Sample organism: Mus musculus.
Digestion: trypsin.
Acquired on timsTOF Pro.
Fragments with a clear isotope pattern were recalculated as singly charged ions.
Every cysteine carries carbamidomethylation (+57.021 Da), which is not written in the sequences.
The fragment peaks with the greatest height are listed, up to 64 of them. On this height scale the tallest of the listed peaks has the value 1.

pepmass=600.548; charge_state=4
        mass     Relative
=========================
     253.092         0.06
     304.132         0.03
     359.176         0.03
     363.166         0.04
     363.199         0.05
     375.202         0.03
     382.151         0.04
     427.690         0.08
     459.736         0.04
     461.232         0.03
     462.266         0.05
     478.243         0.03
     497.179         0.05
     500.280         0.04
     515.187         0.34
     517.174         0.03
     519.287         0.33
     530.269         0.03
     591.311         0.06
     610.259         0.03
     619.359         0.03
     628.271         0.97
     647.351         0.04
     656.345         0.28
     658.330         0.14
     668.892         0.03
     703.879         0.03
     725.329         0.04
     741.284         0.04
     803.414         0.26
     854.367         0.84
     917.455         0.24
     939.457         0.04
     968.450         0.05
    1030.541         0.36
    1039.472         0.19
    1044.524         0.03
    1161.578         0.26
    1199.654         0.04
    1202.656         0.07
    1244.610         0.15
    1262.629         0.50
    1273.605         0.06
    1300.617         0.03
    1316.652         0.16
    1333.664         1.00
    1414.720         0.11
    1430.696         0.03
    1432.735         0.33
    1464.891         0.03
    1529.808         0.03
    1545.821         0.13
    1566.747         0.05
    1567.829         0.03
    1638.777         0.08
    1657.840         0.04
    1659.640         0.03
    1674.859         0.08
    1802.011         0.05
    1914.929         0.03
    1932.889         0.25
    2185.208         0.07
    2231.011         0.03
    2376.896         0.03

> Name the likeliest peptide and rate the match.
HDFDLPELVATMLNFHGVSTR [99%]

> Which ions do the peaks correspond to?
b_2+ (253.092) | internal ATM (304.132) | internal MLN (359.176) | b_6++ (363.166) | y_3+ (363.199) | internal LNF (375.202) | b_3-H2O+ (382.151) | b_7++ (427.690) | y_4+ (462.266) | b_4-H2O+ (497.179) | b_4+ (515.187) | y_5+ (519.287) | y_16+++ (591.311) | b_5-H2O+ (610.259) | b_5+ (628.271) | y_6+ (656.345) | y_12-H2O++ (658.330) | b_6+ (725.329) | y_7+ (803.414) | b_7+ (854.367) | y_8+ (917.455) | y_9+ (1030.541) | y_10+ (1161.578) | y_11-H2O+ (1244.610) | y_11+ (1262.629) | y_12+ (1333.664) | y_13-H2O+ (1414.720) | y_13+ (1432.735) | y_14+ (1545.821) | y_15-NH3+ (1657.840) | y_15+ (1674.859)